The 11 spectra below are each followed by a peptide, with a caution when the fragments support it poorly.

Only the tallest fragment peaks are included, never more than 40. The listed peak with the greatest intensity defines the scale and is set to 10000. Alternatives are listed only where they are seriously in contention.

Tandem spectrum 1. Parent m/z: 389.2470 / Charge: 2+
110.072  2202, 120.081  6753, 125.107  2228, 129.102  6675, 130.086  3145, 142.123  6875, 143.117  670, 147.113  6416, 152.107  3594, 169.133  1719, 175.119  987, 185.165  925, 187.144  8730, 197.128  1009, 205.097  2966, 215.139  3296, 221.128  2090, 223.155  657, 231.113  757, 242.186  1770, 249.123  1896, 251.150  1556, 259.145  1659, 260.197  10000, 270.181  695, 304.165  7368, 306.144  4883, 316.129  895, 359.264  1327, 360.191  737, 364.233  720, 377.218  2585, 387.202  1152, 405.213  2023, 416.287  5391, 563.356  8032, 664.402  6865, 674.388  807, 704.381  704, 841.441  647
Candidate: LTFGVLK
Assignment confidence: 95%
Error: -0.2 ppm
Identified fragments: y2 at 260.197; a2 at 187.144; y5 at 563.356; internal FGV at 304.165; y6 at 664.402; immonium F at 120.081; y1-H2O at 129.102; y1 at 147.113; y4 at 416.287; internal TFG at 306.144; b2 at 215.139; y1-NH3 at 130.086; internal FG at 205.097; internal TF-CO at 221.128; internal TFGV at 405.213; internal TF at 249.123; y2-H2O at 242.186; y3 at 359.264; b2-H2O at 197.128; internal TF-H2O at 231.113; internal GVL at 270.181

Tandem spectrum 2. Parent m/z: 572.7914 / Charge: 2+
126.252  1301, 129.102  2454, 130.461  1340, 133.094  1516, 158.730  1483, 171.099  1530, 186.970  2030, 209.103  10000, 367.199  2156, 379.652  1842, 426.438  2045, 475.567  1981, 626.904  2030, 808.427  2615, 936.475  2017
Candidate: AHQLVNDGYK
Assignment confidence: 85%
Error: +0.9 ppm
Organism: Trichoplusia ni
Identified fragments: b2 at 209.103; y7 at 808.427; y1-H2O at 129.102; y3 at 367.199; y8 at 936.475

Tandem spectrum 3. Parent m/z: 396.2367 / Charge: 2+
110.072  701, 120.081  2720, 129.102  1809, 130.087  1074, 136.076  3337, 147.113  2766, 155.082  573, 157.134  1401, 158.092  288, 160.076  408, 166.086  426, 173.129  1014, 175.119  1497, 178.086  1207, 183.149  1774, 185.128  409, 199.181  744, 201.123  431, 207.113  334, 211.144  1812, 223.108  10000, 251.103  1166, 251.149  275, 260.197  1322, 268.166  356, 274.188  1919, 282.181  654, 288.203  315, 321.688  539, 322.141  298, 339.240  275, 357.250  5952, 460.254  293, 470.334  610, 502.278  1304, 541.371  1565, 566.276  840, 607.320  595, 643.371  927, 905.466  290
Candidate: SYALPLK
Assignment confidence: 85%
Error: -0.1 ppm
Identified fragments: a2 at 223.108; y3 at 357.250; immonium Y at 136.076; y1 at 147.113; internal LP at 211.144; y1-H2O at 129.102; internal LP-CO at 183.149; y5 at 541.371; internal AL-CO at 157.134; y2 at 260.197; b2 at 251.103; y1-NH3 at 130.087; internal ALP at 282.181; y4 at 470.334; internal AL at 185.128; b3 at 322.141; y3-H2O at 339.240

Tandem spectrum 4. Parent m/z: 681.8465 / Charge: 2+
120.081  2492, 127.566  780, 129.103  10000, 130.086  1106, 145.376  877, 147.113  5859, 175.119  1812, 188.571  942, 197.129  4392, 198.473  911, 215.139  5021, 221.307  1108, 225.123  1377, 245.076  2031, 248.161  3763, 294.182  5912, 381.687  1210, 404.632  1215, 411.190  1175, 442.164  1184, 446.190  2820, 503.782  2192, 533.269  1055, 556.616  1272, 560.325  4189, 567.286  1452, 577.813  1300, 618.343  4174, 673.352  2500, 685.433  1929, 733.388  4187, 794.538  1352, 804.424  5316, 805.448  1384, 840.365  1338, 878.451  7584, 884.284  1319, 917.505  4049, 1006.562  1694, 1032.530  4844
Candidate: TNETIANVSANTK
Assignment confidence: 85%
Error: -0.2 ppm
Organism: Trichoplusia ni
Identified fragments: y1-H2O at 129.103; y1 at 147.113; y8 at 804.424; y7 at 733.388; y9 at 917.505; y2 at 248.161; b4 at 446.190; y1-NH3 at 130.086

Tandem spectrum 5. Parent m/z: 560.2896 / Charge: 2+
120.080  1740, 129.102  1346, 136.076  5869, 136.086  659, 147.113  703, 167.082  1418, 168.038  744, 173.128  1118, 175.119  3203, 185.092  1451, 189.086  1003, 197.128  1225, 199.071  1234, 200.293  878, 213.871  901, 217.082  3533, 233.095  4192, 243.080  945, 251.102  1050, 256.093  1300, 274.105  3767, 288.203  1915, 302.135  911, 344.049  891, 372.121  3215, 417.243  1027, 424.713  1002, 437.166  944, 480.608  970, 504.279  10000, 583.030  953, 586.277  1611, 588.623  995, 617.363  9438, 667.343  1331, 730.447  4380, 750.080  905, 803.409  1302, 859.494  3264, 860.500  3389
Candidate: EMELLSELR
Assignment confidence: 99%
Error: +0.4 ppm
Identified fragments: y4 at 504.279; y5 at 617.363; y6 at 730.447; a2 at 233.095; internal SE at 217.082; y7 13C at 860.500; y7 at 859.494; b3-H2O at 372.121; y1 at 175.119; y2 at 288.203; internal SE-H2O at 199.071; y3 at 417.243; internal SE-CO at 189.086; b2-H2O at 243.080

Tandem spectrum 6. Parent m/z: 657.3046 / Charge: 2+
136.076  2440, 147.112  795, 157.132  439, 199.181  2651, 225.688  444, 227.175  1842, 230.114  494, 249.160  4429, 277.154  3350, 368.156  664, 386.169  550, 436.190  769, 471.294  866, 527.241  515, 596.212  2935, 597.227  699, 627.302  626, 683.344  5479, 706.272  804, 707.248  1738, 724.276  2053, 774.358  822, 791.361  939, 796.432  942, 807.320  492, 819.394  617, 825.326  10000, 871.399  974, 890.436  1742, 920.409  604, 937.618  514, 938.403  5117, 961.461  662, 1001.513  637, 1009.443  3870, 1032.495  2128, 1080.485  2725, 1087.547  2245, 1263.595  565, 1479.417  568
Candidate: unknown

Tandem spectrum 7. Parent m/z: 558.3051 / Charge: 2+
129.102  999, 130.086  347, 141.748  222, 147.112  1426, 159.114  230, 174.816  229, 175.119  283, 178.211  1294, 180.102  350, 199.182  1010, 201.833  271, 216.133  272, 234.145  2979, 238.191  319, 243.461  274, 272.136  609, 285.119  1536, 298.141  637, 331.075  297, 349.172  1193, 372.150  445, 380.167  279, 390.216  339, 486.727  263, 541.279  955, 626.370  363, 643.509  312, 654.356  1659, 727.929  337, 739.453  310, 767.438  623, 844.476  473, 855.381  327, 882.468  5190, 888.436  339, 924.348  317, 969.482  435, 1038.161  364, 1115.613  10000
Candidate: RDPTALIDSK
Assignment confidence: 95%
Error: -2.3 ppm
Organism: Trichoplusia ni
Identified fragments: b8 at 882.468; y2 at 234.145; b6 at 654.356; y1 at 147.112; y3 at 349.172; y1-H2O at 129.102; b5 at 541.279; b7 at 767.438; b2 at 272.136; y8 at 844.476; y1-NH3 at 130.086; y2-H2O at 216.133

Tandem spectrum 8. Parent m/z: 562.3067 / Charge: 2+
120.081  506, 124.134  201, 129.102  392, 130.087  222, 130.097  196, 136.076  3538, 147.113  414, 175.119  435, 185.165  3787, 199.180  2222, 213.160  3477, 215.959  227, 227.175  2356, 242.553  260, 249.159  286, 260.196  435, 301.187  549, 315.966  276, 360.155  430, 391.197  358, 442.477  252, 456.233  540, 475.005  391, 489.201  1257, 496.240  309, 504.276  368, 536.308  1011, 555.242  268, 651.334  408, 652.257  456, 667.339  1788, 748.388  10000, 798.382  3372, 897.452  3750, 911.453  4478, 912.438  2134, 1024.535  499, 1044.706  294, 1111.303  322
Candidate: VLYPDFEIK
Assignment confidence: 98%
Error: +2.4 ppm
Organism: Trichoplusia ni
Identified fragments: y6 at 748.388; y7 at 911.453; a2 at 185.165; immonium Y at 136.076; b2 at 213.160; internal PDFE at 489.201; y4 at 536.308; y7++ at 456.233; immonium F at 120.081; y8 at 1024.535; y2 at 260.196; internal PDF at 360.155; y1 at 147.113; y5 at 651.334; y1-H2O at 129.102; y1-NH3 at 130.087

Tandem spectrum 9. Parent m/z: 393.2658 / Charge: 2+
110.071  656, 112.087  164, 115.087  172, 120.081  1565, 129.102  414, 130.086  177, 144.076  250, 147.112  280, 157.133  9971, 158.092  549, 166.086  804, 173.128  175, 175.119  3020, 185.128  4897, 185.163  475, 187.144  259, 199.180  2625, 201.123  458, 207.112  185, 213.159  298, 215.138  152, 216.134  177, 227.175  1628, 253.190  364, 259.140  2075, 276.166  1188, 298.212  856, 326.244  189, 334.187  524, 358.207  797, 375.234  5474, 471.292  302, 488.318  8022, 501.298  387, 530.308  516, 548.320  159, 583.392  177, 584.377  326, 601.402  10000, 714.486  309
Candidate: ALLLVTR
Assignment confidence: 95%
Error: -0.0 ppm
Identified fragments: y5 at 601.402; a2 at 157.133; y4 at 488.318; y3 at 375.234; b2 at 185.128; y1 at 175.119; internal LL-CO at 199.180; y2-NH3 at 259.140; internal LL at 227.175; y2 at 276.166; b3 at 298.212; y3-NH3 at 358.207; y1-NH3 at 158.092; internal LV-CO at 185.163; internal VT at 201.123; y5-NH3 at 584.377; y6 at 714.486; y4-NH3 at 471.292; internal LV at 213.159; internal LLV at 326.244; y5-H2O at 583.392; internal VT-CO at 173.128; immonium R-NH3 at 112.087

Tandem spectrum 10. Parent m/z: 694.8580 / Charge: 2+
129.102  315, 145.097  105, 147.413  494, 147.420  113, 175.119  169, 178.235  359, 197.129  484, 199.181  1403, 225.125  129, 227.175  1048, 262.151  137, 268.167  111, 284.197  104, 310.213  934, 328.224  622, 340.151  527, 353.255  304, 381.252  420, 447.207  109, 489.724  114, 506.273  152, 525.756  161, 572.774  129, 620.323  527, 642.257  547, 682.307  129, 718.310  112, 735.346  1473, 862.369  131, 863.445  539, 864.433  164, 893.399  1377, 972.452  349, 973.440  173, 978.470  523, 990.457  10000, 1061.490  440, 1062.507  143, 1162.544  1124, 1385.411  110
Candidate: no peptide assigned

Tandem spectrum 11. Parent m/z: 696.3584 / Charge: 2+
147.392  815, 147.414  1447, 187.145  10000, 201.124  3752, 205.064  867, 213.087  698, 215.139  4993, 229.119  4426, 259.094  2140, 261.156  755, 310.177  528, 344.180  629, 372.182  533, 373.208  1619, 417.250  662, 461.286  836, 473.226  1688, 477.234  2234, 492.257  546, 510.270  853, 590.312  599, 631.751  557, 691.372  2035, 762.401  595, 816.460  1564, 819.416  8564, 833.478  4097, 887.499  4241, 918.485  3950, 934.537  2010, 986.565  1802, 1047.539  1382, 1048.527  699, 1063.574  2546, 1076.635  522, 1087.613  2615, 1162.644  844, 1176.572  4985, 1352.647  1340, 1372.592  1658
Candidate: no reliable match

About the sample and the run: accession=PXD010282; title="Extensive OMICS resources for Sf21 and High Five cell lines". Species listed for the study: Spodoptera frugiperda and Trichoplusia ni. Proteins were proteolysed with trypsin. Fragment m/z values are singly charged equivalents where a charge could be assigned, and as recorded otherwise.